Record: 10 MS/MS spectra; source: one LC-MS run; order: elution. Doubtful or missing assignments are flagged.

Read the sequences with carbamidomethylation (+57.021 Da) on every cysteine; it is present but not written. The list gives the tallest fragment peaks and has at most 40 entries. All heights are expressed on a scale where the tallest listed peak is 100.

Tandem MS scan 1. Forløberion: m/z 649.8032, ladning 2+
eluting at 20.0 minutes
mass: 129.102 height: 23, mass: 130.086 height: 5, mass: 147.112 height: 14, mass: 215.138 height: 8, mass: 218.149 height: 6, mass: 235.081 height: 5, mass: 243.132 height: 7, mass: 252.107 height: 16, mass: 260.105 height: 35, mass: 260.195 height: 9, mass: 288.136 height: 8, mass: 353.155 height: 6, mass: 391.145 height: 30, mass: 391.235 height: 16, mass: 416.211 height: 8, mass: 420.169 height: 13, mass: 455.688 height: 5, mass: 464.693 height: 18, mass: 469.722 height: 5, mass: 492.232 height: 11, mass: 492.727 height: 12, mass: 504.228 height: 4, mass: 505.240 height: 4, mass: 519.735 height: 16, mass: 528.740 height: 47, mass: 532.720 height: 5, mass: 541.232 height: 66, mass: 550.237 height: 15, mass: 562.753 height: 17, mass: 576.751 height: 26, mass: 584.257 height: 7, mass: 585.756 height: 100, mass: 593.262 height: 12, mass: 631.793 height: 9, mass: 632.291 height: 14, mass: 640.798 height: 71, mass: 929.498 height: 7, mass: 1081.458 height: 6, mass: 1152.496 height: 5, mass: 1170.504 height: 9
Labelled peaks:
640.798  prec-H2O++
541.232  b9++
528.740  y9++
576.751  b10++
129.102  y1-H2O
519.735  y9-H2O++
147.112  y1
593.262  y10++
215.138  a2
584.257  y10-H2O++
243.132  b2
218.149  y2
1081.458  b9
130.086  y1-NH3
532.720  b9-NH3++
1152.496  b10
Best hit: IEAQNKPFDAK and a calcium ion in place of two protons (+37.947 Da), position not fixed by the fragments
Confidence: weak, 40%
Other candidates: none close

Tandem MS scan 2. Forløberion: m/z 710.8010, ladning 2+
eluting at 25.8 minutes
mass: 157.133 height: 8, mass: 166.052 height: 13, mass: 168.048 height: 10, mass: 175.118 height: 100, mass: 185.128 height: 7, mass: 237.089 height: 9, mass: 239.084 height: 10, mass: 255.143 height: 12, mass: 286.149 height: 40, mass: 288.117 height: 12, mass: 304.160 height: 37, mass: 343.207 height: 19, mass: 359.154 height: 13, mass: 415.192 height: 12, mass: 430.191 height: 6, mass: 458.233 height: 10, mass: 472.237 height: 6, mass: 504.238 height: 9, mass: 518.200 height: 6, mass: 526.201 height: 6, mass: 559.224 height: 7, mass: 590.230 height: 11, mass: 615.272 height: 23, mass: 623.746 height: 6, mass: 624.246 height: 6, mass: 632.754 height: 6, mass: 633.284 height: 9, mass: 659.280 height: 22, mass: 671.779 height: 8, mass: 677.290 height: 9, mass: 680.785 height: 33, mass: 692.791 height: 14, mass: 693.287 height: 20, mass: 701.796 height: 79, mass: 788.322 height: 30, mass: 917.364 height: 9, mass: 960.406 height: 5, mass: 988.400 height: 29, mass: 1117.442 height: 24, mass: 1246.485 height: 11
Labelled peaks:
175.118  y1
701.796  prec-H2O++
286.149  y2-H2O
304.160  y2
788.322  b6
988.400  b8
1117.442  b9
615.272  y5-H2O
659.280  b5
415.192  y3-H2O
1246.485  b10
590.230  y9++
504.238  y4
917.364  b7
633.284  y5
559.224  b9++
624.246  b10++ isotope
623.746  b10++
960.406  a8
Best hit: IQHELEEAEER plus a calcium ion in place of two protons (+37.947 Da), site not determined
Confidence: weak, 45%
Other candidates: LQHELEEAEER and a calcium ion in place of two protons (+37.947 Da), position not fixed by the fragments (weak, 45%)
Leucine and isoleucine cannot be told apart here.

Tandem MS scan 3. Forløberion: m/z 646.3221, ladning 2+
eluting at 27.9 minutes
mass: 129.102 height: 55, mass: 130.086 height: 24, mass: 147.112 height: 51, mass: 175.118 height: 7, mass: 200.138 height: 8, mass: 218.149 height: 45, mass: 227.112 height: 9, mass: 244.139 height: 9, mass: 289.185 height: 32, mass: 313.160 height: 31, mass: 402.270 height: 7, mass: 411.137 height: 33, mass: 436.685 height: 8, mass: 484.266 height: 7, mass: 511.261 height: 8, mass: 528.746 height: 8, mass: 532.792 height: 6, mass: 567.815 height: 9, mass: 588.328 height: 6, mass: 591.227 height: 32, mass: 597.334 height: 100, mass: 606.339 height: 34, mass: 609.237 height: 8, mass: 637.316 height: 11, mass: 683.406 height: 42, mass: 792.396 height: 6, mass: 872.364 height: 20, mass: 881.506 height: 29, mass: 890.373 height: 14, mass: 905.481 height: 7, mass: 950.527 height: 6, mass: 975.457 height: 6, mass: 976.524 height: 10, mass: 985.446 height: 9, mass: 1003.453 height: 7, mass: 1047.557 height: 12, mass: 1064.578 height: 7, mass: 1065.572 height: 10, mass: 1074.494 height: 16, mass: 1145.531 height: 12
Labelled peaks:
597.334  prec-H3PO4++
129.102  y1-H2O
147.112  y1
218.149  y2
683.406  y7
411.137  b3
289.185  y3
591.227  b5-H2O
313.160  b3-H3PO4
881.506  y9
130.086  y1-NH3
872.364  b8-H2O
1074.494  b10
890.373  b8
1047.557  b11-H3PO4
1145.531  b11
637.316  prec-H2O++
976.524  b10-H3PO4
985.446  b9-H2O
227.112  b2-NH3
244.139  b2
200.138  y2-H2O
511.261  b5-H3PO4
609.237  b5
436.685  b8-H2O++
528.746  b10-H2O++
905.481  b9-H3PO4
402.270  y4
1003.453  b9
950.527  y10-H3PO4
792.396  b8-H3PO4
975.457  a9
Best hit: SRS[+79.9663]PTPPSIAAK
Confidence: very strong, 99%
Other candidates: none close

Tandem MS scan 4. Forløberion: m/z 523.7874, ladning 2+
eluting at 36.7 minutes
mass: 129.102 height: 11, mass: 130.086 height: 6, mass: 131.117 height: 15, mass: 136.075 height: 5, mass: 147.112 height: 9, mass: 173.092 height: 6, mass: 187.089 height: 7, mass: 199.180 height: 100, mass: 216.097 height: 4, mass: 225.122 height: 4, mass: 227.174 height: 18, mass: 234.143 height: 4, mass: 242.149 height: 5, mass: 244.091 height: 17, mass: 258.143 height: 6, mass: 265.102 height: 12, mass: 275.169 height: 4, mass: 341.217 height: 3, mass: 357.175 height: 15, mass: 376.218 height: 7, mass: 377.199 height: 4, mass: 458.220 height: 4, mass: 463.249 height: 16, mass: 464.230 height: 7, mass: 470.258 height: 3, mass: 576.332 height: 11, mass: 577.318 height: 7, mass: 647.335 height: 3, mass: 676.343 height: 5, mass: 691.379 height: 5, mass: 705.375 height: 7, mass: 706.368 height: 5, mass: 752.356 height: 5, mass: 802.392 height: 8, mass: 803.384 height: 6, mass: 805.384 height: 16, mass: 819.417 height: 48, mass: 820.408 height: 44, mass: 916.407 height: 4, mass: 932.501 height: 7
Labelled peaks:
199.180  a2
819.417  y7
227.174  b2
244.091  internal NE
463.249  y4
357.175  internal INE
129.102  y1-H2O
576.332  y5
147.112  y1
802.392  y7-NH3
705.375  y6
932.501  y8
376.218  y3
130.086  y1-NH3
258.143  y2-NH3
216.097  internal NE-CO
275.169  y2
341.217  b3
470.258  b4
Best hit: LINELSTQK picked at isotope +1
Confidence: moderate, 80%
Other candidates: LIN[+0.9840]ELSTQK (very weak, 5%)

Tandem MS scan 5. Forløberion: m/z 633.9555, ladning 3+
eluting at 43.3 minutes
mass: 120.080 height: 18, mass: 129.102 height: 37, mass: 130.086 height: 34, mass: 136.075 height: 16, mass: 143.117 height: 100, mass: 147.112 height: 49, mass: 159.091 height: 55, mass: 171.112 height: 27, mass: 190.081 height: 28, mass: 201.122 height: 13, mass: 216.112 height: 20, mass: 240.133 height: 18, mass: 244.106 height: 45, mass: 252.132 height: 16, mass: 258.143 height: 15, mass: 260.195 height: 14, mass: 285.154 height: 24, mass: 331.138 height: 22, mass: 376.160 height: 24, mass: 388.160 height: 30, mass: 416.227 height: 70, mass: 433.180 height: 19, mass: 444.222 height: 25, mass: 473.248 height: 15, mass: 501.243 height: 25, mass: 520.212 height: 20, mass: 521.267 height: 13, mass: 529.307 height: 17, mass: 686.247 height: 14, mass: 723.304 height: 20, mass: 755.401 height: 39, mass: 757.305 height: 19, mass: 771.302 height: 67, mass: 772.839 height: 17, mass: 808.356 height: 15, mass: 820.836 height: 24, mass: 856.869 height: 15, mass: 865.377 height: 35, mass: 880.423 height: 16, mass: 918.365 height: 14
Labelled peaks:
143.117  a2
147.112  y1
129.102  y1-H2O
865.377  y16++
130.086  y1-NH3
171.112  b2
285.154  b3
723.304  y13++
240.133  internal VGT-H2O
772.839  y14++
258.143  internal VGT
808.356  y15++
856.869  y16-NH3++
260.195  y2
Best hit: AVNAVGTSENSQESEVIK + a calcium ion in place of two protons (+37.947 Da) (site open)
Confidence: weak, 40%
Other candidates: none close

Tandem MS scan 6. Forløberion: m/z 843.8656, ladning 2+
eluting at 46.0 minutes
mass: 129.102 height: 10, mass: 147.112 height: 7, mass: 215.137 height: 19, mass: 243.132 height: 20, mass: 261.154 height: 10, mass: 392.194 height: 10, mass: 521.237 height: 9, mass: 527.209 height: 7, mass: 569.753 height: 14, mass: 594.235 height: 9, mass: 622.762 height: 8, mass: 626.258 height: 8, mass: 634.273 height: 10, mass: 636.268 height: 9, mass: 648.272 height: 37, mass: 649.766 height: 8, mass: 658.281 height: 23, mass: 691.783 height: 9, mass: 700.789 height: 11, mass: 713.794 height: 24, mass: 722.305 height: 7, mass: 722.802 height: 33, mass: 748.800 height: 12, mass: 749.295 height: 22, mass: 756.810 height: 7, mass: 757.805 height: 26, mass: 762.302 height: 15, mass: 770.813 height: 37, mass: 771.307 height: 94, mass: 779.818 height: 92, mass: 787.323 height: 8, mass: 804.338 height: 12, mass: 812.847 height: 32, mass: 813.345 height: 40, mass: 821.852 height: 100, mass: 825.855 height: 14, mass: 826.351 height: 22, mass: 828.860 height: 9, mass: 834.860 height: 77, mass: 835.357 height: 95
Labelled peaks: -
Best hit: unidentified

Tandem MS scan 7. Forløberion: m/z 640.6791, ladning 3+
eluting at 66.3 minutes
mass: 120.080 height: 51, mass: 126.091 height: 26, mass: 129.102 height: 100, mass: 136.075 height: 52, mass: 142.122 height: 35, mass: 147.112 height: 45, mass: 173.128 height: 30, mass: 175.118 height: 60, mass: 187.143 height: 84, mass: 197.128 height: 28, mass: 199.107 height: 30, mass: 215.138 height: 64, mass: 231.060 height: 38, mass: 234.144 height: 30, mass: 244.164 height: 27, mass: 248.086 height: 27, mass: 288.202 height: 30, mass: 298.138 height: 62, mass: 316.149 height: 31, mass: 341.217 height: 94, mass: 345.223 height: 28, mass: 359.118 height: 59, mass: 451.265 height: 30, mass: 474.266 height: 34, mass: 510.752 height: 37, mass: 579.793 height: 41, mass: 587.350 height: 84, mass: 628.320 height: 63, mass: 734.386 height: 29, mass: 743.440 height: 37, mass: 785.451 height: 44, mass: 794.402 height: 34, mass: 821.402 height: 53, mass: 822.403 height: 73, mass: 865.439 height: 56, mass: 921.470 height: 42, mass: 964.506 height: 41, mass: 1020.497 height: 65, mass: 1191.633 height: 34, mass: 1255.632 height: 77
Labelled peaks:
187.143  a2
1255.632  y11
215.138  b2
628.320  y11++
579.793  y10++
451.265  internal VTLH
734.386  y6
197.128  b2-H2O
Best hit: LTVTLHPPPTETTLRP[+15.9949]M
Confidence: weak, 60%
Other candidates: none close

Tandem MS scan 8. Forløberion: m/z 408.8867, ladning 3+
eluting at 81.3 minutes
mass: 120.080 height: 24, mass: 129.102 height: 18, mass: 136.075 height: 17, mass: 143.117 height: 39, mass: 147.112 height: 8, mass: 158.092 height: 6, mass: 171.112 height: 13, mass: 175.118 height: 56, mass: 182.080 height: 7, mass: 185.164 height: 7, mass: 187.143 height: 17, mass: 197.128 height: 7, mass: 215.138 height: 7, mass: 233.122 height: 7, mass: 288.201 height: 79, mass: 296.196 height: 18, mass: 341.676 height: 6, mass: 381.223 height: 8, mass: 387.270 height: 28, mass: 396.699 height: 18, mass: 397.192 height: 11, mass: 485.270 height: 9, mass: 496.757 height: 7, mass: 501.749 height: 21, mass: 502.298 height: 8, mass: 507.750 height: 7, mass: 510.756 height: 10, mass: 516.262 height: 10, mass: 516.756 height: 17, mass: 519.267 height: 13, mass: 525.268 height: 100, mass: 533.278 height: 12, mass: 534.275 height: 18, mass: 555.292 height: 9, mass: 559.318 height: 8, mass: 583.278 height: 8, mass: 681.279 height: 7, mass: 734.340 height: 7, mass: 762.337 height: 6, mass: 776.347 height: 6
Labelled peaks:
288.201  y2
175.118  y1
387.270  y3
396.699  y7-H2O++
187.143  a2
397.192  y7-NH3++
583.278  y5
197.128  b2-H2O
215.138  b2
496.757  y9-H2O++
341.676  y6++
158.092  y1-NH3
Best hit: ITLSQVGDVLR + an aluminium ion in place of three protons (+23.958 Da) (site open)
Confidence: strong, 90%
Other candidates: none close

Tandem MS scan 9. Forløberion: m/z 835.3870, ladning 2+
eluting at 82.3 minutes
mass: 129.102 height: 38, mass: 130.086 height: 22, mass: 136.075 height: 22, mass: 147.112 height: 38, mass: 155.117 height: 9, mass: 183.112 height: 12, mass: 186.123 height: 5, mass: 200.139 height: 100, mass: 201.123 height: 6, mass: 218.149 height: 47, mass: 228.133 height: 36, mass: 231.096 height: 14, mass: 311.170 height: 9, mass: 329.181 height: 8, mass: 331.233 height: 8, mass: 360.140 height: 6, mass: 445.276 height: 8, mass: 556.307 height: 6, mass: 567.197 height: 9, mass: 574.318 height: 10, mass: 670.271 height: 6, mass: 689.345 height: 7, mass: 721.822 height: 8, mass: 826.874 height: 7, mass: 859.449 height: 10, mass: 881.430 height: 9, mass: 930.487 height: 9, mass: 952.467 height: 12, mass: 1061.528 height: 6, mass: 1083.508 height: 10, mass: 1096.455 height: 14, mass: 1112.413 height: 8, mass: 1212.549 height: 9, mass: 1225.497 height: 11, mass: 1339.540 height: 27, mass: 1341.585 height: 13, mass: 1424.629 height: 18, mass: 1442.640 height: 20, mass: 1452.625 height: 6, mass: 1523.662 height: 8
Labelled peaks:
200.139  a2
218.149  y2
129.102  y1-H2O
147.112  y1
228.133  b2
1339.540  b12
130.086  y1-NH3
1442.640  y13
1424.629  y13-H2O
231.096  internal TE
1096.455  b10
1341.585  y12
1225.497  b11
574.318  y5
859.449  y8
1212.549  y11
930.487  y9
311.170  b3-H2O
1523.662  b14
331.233  y3
721.822  y13++
329.181  b3
445.276  y4
826.874  prec-NH3++
689.345  y6
1452.625  b13
201.123  y2-NH3
556.307  y5-H2O
1061.528  y10
Best hit: NLTEEMAGLDENIAK with a sodium ion in place of a proton (+21.982 Da); the site is not settled
Confidence: strong, 90%
Other candidates: none close

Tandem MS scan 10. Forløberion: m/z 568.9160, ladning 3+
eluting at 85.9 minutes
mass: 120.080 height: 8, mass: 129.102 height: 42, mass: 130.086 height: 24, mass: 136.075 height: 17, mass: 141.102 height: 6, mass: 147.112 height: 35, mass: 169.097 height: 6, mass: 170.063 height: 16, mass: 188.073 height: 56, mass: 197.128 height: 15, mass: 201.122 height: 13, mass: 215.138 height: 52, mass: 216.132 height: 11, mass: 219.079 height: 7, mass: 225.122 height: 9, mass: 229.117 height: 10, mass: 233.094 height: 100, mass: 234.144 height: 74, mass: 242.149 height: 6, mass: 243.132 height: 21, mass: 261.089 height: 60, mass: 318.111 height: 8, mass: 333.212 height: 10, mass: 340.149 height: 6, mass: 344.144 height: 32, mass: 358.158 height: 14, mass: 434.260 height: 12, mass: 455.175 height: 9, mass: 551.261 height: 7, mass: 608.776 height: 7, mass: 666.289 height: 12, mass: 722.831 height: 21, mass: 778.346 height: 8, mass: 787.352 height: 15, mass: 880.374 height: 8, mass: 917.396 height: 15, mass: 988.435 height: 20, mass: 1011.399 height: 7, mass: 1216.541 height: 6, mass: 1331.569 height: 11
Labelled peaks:
233.094  a2
234.144  y2
261.089  b2
215.138  internal EI-CO
129.102  y1-H2O
147.112  y1
344.144  internal IDD
130.086  y1-NH3
722.831  y13++
243.132  internal EI
988.435  y9
787.352  y14++
917.396  y8
358.158  internal EID
201.122  internal TV
666.289  y12++
434.260  y4
216.132  y2-H2O
1331.569  y12
229.117  internal ID
333.212  y3
225.122  internal EI-H2O
778.346  y14-H2O++
551.261  y10++
608.776  y11++
340.149  internal EID-H2O
1216.541  y11
Best hit: MEIDDLASNMETVSK + a sodium ion in place of a proton (+21.982 Da) (site open)
Confidence: strong, 90%
Other candidates: none close

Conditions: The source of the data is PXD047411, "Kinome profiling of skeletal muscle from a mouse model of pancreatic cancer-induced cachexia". The sample was obtained from Mus musculus. The sample: strain: C57BL/6J; material: quadriceps muscle; extract: multiplexed kinase inhibitor bead enrichment. Digestion enzyme: trypsin. The instrument in this experiment was Q Exactive HF; ions were fragmented by HCD.